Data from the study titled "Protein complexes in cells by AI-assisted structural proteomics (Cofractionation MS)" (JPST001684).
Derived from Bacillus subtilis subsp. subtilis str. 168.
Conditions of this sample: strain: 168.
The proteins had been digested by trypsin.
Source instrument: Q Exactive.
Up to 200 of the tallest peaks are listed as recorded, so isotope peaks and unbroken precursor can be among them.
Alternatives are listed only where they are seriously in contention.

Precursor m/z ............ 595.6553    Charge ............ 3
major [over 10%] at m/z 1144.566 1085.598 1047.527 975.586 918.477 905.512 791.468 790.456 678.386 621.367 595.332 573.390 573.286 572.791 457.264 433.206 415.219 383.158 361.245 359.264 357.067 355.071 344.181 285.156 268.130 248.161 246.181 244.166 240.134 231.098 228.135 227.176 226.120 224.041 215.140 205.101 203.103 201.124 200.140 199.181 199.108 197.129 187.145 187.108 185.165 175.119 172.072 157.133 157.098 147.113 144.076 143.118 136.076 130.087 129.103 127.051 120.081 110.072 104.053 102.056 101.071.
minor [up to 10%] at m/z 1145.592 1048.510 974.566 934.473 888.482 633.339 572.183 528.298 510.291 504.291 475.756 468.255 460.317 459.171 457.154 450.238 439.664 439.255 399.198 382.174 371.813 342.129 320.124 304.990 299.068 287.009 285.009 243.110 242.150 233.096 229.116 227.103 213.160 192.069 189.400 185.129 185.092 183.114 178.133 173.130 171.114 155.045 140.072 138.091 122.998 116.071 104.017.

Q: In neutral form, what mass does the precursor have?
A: The neutral mass is 1783.944 Da, from (m/z − 1.00728) × 3.

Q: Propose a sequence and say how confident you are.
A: {"IITELAPEDDDLVLTK": "98%"}

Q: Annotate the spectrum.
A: imm(E) 102.056; y(2)-NH3^2+ 116.071; y(1)-H2O 129.103; y(1)-NH3 130.087; y(1) 147.113; a(2) 199.181; b(2) 227.176; y(2) 248.161; y(3) 361.245; b(4)-H2O 439.255; b(4) 457.264; y(4) 460.317; y(10)^2+ 572.791; y(5) 573.390; y(8) 918.477; y(9) 1047.527; y(10) 1144.566

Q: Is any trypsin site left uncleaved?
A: None were missed.

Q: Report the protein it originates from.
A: Isochorismatase (dhbB, P45743), residues 108 to 123.

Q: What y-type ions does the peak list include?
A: y1, y2, y3, y4, y5, y8, y9 and y10.